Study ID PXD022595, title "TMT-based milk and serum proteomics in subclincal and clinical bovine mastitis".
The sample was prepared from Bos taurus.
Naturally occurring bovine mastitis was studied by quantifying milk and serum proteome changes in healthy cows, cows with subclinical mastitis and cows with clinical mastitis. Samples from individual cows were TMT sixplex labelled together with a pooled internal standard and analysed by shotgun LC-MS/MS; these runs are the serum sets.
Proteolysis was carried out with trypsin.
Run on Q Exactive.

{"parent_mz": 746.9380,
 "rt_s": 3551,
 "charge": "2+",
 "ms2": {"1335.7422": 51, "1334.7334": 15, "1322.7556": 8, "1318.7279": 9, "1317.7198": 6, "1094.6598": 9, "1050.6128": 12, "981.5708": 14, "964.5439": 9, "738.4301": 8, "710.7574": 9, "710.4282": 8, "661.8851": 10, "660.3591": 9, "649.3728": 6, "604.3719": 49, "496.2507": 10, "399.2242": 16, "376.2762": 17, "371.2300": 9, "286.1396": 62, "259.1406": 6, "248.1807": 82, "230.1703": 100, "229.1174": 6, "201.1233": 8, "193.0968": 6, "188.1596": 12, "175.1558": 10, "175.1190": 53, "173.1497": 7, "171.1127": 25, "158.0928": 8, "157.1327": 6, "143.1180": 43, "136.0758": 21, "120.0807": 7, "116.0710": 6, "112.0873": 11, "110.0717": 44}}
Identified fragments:
y1 +R	175.12
y4 +GYT	496.25
y6 +QK(tmt)	981.57
y7 +I	1094.66
y8^2+ +L	604.37
y9 +D	1322.76
y9^2+	661.89
b2 +AV	171.11
b3 +D	286.14
b4 +L	399.22
y1-NH3	158.09
y2-NH3	259.14
y6-NH3	964.54
a2	143.12
a4	371.23
precursor-NH3^2+	738.43
int. DL-CO	201.12
int. DL	229.12
Imm-R-NH3	112.09
Imm-Y	136.08
tag ion	230.17
Proposed sequence: AVDLIQK(tmt)GYTR (prob. 0.99)
Modified residues: a TMT 6/10/11-plex tag on K7
Molecular formula: C64[13C]4H114N17[15N]O19
Error: +0.2 ppm
Matched intensity: 60%
Backbone bonds with an ion: 6 of 10
Observed mass: 1491.861 Da